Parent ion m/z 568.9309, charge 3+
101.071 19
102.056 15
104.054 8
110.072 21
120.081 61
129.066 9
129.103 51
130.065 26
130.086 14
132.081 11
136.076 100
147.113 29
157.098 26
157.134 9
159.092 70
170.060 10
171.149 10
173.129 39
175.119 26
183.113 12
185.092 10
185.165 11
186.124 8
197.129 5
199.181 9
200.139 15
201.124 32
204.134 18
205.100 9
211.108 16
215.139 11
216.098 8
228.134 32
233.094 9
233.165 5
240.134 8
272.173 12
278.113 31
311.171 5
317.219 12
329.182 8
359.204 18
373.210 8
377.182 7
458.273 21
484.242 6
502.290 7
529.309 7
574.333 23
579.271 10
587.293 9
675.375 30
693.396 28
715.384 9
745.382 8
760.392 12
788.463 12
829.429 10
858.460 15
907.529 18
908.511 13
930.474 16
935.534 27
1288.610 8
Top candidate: SPTMDGWTNWRPEK
ID confidence: very strong
Other possibilities: -
Modified residues: none; Formula: C75H109N21O23S; Monoisotopic mass: 1703.7726 Da; Mass error: -1.0 ppm; Share of listed intensity explained: 25%; Bonds covered: 9 of 13; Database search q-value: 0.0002; Protein match: ADP-ribosylation factor GTPase activating protein 1, putative (Tb11.01.6060, Q381Z1); Protein positions: 63-76; Observed mass: 1703.771 Da
Assignments: imm(E) 102.056, imm(M) 104.054, y1-H2O 129.103, y1-NH3 130.086, y1 147.113, a2 157.098, imm(W) 159.092, b2 185.092, y3 373.210, y4 529.309, y9(2+) 587.293, y5 715.384, y6 829.429, y7 930.474, y10 1288.610

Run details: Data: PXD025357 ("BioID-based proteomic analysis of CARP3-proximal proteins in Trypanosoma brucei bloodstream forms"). Sample from Trypanosoma brucei. Sample conditions: material: cells; time: bloodstream form. The enzyme used for digestion was trypsin. Data were collected on Q Exactive. The peak lists were processed by MaxQuant, which moves fragments of known charge to their 1+ m/z.